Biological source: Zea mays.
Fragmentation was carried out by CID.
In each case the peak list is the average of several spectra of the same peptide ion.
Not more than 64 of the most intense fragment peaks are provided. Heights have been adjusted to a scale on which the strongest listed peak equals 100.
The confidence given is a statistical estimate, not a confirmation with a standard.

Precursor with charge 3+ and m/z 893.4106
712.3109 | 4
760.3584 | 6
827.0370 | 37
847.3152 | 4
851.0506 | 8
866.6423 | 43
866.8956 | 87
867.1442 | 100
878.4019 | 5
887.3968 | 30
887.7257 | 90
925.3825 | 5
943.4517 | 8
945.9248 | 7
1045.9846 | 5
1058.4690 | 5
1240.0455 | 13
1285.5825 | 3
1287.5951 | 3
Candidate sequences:
* QAPMC(+57.02)TVHSFPHNIDHC(+57.02)LTWAR, 0.90
Chemical formula: C116H172N36O32S3
Theoretical neutral mass: 2677.2101 Da
Share of listed intensity explained: 45%
Bond coverage: 8 of 21
Order not fixed by the main ion series: Q1-A2, P3-C5, T6-V7, S9-F10, P11-H12, N13-I14, H16-R22
Explained peaks:
parent-NH3^3+	887.7257
y20^3+	827.0370
parent-H2O^3+	887.3968
y20^2+	1240.0455
y7	943.4517
y15^2+	945.9248
y12^2+	760.3584
b8	925.3825
y17^2+	1045.9846
y8	1058.4690
y10	1285.5825